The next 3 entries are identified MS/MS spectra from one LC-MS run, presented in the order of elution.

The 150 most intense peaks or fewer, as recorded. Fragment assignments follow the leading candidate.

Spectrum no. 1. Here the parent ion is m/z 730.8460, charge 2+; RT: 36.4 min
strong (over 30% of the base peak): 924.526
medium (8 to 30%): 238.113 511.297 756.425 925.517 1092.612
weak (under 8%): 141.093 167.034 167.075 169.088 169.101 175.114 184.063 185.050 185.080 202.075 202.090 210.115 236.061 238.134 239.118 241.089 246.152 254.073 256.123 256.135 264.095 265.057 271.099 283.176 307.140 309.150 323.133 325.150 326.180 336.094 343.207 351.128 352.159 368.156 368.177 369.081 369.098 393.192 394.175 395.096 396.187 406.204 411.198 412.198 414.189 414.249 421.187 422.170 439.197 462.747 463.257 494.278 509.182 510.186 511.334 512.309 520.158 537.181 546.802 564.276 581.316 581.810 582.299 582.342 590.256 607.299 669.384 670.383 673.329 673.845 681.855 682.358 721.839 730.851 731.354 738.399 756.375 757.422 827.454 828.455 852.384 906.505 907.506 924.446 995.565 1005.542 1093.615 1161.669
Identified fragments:
* 343.21 = y3 +PAR
* 414.25 = y4 +A
* 511.30 = y5 +P
* 582.34 = y6 +A
* 827.45 = y9 +ASS
* 462.75 = y10++ +P
* 546.80 = y12++ +PA
* 369.08 = b3 +SNS(+79.97)
* 537.18 = b5 +PA
* 326.18 = y3-NH3
* 494.28 = y5-NH3
* 738.40 = y8-H2O
* 581.32 = y13-H3PO4++
* 271.10 = b3-H3PO4
* 368.16 = b4-H3PO4
* 439.20 = b5-H3PO4
* 852.38 = b10-H3PO4
* 681.86 = parent-H3PO4++
* 721.84 = parent-H2O++
* 682.36 = parent-H3PO4++ isotope
* 828.46 = y9 isotope
Peptide call: SNS(+79.97)PAPASSAPAPAR
Confidence: 95%
Modifications: phosphorylation on S3
Calculated monoisotopic mass: 1459.6457 Da
Precursor error: +21.7 ppm
Taxon: Chlamydomonas reinhardtii
Measured neutral mass: 1459.677 Da
Order not fixed by the main ion series: S1-S3, P4-A5, A7-S9, P13-R15

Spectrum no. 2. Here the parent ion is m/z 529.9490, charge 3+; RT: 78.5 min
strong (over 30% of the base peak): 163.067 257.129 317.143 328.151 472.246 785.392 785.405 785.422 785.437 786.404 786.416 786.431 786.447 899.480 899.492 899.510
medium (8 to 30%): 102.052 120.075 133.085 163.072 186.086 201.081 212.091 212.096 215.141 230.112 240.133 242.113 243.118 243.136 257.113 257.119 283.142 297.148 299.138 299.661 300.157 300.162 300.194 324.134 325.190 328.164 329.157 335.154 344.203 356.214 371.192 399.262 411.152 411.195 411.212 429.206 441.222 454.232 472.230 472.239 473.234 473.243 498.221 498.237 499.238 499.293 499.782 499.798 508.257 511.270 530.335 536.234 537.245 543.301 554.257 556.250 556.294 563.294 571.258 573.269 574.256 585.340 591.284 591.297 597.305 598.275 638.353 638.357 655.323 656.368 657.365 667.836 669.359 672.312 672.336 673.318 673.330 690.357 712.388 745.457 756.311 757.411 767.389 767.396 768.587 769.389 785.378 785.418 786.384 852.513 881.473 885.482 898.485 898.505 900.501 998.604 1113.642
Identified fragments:
* 163.07 = y2 +SG
* 335.15 = y4 +AT
* 591.28 = y8
* 690.36 = y9 +V
* 215.14 = b2 +IT
* 472.24 = b4 +QE
* 656.37 = b6 +LA
* 785.41 = b7 +E
* 898.51 = b8 +I
* 317.14 = y4-H2O
* 573.27 = y8-H2O
* 672.34 = y9-H2O
* 785.42 = y10-H2O
* 325.19 = b3-H2O
* 454.23 = b4-H2O
* 638.35 = b6-H2O
* 767.40 = b7-H2O
* 881.47 = b8-NH3
* 757.41 = a7
* 473.24 = b4 isotope
Peptide call: ITQELAEIVGGAAATSG
Confidence: 99%
Modifications: none
Calculated monoisotopic mass: 1586.8152 Da
Precursor error: +6.3 ppm
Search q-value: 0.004
Taxon: Chlamydomonas reinhardtii
Measured neutral mass: 1586.825 Da
Order not fixed by the main ion series: I1-T2, Q3-E4, L5-A6, G10-A13, A14-T15, S16-G17

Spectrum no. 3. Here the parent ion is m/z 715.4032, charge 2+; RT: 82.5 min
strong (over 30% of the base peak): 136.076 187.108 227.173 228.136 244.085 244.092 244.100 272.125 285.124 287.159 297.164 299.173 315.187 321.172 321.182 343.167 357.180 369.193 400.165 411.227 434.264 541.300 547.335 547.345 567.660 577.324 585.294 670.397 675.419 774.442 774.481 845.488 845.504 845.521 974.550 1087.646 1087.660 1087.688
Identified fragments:
* 321.17 = y3 +SSK
* 434.26 = y4 +I
* 547.35 = y5 +L
* 675.42 = y6 +Q
* 774.48 = y7 +V
* 845.50 = y8 +A
* 974.55 = y9 +E
* 1087.65 = y10 +L
* 244.09 = b3 +AGD
* 343.17 = b4 +V
* 585.29 = b6 +LE
* 272.13 = internal-GDV
* 299.17 = internal-AVQ
Peptide call: AGDVLEAVQLISSK
Confidence: 99%
Modifications: none
Calculated monoisotopic mass: 1428.7824 Da
Precursor error: +6.6 ppm
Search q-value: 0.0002
Taxon: Chlamydomonas reinhardtii
Measured neutral mass: 1428.792 Da
Order not fixed by the main ion series: A1-D3, S12-K14

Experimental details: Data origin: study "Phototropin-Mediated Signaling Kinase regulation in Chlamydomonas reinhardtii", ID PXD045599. The sample is from Chlamydomonas reinhardtii. Proteins were subjected to digestion with trypsin. Measured on TripleTOF 5600.